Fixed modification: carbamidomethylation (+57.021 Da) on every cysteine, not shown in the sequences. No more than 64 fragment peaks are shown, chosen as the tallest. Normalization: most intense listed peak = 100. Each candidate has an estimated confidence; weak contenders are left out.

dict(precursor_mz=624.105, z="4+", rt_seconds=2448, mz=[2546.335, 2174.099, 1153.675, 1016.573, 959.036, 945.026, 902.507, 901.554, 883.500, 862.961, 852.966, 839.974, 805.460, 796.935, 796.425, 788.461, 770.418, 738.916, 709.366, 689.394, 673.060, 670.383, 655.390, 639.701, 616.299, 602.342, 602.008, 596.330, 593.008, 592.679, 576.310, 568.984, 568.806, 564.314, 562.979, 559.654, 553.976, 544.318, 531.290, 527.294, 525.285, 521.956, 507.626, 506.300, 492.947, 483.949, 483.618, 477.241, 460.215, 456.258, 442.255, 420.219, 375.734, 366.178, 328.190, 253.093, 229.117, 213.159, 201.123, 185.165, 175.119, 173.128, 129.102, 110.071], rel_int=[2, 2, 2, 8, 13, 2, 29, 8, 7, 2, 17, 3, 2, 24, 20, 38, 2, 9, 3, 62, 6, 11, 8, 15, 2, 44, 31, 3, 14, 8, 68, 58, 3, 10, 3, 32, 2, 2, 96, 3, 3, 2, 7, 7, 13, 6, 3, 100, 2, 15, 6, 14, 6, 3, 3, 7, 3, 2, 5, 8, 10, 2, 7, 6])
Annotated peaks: {"110.071": "imm H", "175.119": "y1", "185.165": "IV-28 internal", "201.123": "LD-28 internal", "213.159": "IV internal", "229.117": "LD internal", "253.093": "HD internal", "366.178": "IHD internal", "375.734": "b7-18^2", "420.219": "y4", "442.255": "b8^2", "456.258": "b4", "460.215": "y5-17", "477.241": "y5", "492.947": "b13^3", "506.300": "b9^2", "527.294": "b5", "531.290": "b14^3", "568.806": "y11-17^2", "568.984": "b15^3", "576.310": "y6", "602.008": "b16^3", "602.342": "b16^3 iso1", "639.701": "b17^3", "655.390": "b6", "670.383": "b12^2", "689.394": "y7", "738.916": "b13^2", "788.461": "y8", "796.425": "b14^2", "796.935": "y15-17^2", "805.460": "y15^2", "852.966": "b15^2", "862.961": "y16^2", "883.500": "b8", "901.554": "y9", "902.507": "b16^2", "1016.573": "y10"}
Best match: ALRDAKLDKSQIHDIVLVGGSTR with an M+1 precursor
ID confidence: very likely
PTMs: none
Source protein: Heat shock cognate 71 kDa protein (HSPA8, P11142)
Residues: 320-342
Observed mass: 2492.391 Da (M+1 peak)

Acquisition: The sample was taken from Homo sapiens. The digest was prepared with trypsin. The technique used to fragment the peptides was HCD.